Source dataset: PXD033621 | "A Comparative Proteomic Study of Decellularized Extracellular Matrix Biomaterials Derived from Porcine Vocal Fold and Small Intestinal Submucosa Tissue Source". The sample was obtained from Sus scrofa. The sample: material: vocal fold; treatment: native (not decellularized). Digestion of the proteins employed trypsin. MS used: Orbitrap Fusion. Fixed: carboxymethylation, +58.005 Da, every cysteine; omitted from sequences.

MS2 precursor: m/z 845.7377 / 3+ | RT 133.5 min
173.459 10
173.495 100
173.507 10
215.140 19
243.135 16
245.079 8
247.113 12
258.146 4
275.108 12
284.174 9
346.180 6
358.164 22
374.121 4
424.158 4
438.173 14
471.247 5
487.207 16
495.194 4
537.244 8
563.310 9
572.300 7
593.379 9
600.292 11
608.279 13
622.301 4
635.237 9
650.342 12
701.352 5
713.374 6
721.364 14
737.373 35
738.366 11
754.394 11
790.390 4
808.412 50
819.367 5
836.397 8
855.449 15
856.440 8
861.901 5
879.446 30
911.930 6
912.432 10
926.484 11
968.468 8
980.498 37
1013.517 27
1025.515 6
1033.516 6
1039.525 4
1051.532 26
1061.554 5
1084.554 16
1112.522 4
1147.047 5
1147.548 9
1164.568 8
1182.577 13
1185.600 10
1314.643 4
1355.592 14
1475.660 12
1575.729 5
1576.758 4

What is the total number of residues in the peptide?
22 amino acid residues.

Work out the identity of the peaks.
| m/z | ion |
|---|---|
| 284.174 | y2 |
| 593.379 | y5 |
| 754.394 | y6 |
| 855.449 | y7 |
| 926.484 | y8 |
| 1013.517 | y9 |
| 1084.554 | y10 |
| 1185.600 | y11 |
| 1314.643 | y12 |
| 1475.660 | y13 |
| 911.930 | y16²⁺ |
| 968.468 | y17²⁺ |
| 1147.047 | y20²⁺ |
| 243.135 | b2 |
| 358.164 | b3 |
| 487.207 | b4 |
| 600.292 | b5 |
| 713.374 | b6 |
| 737.373 | y6-NH3 |
| 215.140 | a2 |
| 572.300 | a5 |
| 374.121 | int EDE |
| 471.247 | int DELI |
| 912.432 | y16²⁺ iso1 |
| 1147.548 | y20²⁺ iso1 |

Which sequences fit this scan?
IEDELITFVCETASATCPLVHK
Confidence: 99%
Competing matches: none in contention

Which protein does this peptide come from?
Collagen alpha-1(XIV) chain (A0A480LFD9), residues 1220 to 1241; it is shared, with other genes numbering 28.